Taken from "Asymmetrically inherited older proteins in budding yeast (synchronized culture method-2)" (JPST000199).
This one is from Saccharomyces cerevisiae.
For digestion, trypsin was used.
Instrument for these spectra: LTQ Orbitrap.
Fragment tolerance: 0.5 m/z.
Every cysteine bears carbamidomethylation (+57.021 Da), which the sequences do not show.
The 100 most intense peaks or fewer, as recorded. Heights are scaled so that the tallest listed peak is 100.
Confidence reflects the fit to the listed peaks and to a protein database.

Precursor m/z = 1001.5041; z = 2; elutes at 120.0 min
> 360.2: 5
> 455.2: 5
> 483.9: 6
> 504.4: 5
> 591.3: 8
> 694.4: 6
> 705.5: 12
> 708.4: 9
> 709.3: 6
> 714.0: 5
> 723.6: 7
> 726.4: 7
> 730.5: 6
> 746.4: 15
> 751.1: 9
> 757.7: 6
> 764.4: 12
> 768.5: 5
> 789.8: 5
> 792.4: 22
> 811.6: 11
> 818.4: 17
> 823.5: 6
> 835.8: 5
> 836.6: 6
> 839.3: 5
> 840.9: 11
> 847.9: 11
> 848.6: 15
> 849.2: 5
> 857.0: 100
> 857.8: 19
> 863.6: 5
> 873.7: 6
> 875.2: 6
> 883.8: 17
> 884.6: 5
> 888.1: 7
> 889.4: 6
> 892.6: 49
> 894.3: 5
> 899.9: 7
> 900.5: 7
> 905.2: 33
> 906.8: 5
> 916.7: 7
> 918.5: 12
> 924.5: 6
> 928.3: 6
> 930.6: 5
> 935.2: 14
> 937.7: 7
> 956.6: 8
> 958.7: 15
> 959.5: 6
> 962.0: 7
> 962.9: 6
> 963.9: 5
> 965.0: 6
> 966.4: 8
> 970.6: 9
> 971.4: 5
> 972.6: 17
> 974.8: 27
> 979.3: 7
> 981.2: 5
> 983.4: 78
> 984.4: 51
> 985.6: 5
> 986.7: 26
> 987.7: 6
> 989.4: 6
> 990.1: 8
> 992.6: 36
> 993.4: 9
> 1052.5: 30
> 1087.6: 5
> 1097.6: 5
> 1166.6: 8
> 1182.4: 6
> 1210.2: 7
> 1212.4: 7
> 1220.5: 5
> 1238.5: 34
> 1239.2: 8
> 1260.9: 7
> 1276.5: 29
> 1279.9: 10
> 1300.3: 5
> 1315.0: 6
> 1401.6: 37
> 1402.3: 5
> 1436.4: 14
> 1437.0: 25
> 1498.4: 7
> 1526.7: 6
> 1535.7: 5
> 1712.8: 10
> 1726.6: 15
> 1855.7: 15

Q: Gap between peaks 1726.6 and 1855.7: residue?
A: The two peaks differ by 129.1; this matches glutamate (E), residue mass 129.0.

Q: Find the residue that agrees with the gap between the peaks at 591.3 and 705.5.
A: Observed 114.2, residue mass 114.0, matched to asparagine (N).

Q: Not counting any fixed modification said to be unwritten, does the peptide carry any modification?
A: No, nothing to report.

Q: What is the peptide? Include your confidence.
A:
1. FAAPLTYWFLSNSDLEK | 0.99

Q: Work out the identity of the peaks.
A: y14^2+ at 857.0 | y15^2+ at 892.6 | y11 at 1401.6 | prec-H2O^2+ at 992.6 | y10 at 1238.5 | y8 at 905.2 | y9 at 1052.5 | y7 at 792.4 | b16 at 1855.7 | b7-H2O at 746.4 | b15 at 1726.6 | y6 at 705.5 | b7 at 764.4 | y14-H2O^2+ at 847.9 | y14 at 1712.8 | y5 at 591.3 | y10-H2O at 1220.5 | b9 at 1097.6

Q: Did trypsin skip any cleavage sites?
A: No.

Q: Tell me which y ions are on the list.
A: y5, y6, y7, y8, y9, y10, y11, y14 and y15.

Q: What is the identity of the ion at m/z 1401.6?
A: m/z 1401.6 = y11; the last 11 residues (YWFLSNSDLEK), charge 1+.